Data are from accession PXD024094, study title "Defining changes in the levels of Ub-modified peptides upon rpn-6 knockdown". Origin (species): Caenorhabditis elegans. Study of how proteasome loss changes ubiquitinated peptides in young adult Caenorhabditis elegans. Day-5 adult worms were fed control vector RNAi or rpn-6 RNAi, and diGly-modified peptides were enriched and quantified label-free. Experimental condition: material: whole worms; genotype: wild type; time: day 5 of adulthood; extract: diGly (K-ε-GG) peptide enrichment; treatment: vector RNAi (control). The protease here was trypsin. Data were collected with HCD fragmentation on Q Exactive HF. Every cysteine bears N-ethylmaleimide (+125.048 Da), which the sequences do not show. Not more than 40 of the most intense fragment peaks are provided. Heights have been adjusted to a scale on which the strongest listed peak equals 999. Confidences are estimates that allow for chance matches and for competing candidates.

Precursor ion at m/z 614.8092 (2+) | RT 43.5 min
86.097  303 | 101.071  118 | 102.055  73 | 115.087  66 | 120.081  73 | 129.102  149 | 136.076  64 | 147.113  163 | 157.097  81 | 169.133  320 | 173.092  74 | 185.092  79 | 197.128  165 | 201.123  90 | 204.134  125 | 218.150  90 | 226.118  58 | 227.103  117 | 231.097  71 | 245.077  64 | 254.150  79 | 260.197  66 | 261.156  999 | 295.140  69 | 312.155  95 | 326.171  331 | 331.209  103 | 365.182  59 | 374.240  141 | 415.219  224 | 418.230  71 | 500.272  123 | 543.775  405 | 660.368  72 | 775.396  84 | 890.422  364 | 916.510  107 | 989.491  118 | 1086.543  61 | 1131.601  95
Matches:
* AAPVDDTIDVGR, probability 90%
PTMs: none; Intensity explained: 28%; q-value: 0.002; Source protein: Methionine--tRNA ligase, cytoplasmic (mars-1, Q20970); Neutral mass: 1227.604 Da; Specificity: one end was not made by the enzyme; Order not shown by the fragments: T7-D9, V10-R12
Fragment assignments:
331.209: y3
660.368: y6
775.396: y7
890.422: y8
989.491: y9
1086.543: y10
543.775: y10(2+)
115.087: a2
312.155: internal PVD
86.097: imm L/I